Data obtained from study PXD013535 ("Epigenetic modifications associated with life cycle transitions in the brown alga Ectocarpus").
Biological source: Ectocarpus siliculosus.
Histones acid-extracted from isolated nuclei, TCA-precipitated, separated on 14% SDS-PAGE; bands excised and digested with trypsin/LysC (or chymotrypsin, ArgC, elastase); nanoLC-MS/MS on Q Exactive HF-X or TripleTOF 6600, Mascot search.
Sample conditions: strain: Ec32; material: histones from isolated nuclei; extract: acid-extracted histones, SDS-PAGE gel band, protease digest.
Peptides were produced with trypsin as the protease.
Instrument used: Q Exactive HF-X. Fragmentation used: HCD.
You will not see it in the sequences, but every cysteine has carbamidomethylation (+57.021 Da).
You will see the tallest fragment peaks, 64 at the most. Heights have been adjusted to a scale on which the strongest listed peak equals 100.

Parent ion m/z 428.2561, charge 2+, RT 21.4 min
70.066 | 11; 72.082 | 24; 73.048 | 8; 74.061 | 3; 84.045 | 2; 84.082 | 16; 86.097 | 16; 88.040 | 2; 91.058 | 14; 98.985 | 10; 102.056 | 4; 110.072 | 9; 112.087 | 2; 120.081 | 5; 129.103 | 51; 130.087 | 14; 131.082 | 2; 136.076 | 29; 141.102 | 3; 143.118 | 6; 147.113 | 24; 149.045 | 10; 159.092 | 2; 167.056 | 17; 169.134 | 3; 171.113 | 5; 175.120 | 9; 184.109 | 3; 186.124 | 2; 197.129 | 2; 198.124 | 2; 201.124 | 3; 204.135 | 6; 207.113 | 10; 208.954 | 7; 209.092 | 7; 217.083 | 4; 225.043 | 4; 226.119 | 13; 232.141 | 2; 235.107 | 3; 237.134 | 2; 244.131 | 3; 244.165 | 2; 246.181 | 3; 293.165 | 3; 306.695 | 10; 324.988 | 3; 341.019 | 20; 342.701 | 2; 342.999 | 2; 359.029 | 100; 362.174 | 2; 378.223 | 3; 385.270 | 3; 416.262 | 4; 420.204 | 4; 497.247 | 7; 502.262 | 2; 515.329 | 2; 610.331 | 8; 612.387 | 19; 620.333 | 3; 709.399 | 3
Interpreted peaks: 70.066 immonium P; 72.082 immonium V; 84.045 immonium E-H2O; 84.082 immonium K-NH3; 86.097 immonium L/I; 102.056 immonium E; 112.087 immonium R-NH3; 129.103 y1-H2O; 130.087 y1-NH3; 147.113 y1; 246.181 y2; 497.247 b4; 610.331 b5; 709.399 b6
Proposed sequence: NRPELVK (40%)
Precursor neutral mass: 854.498 Da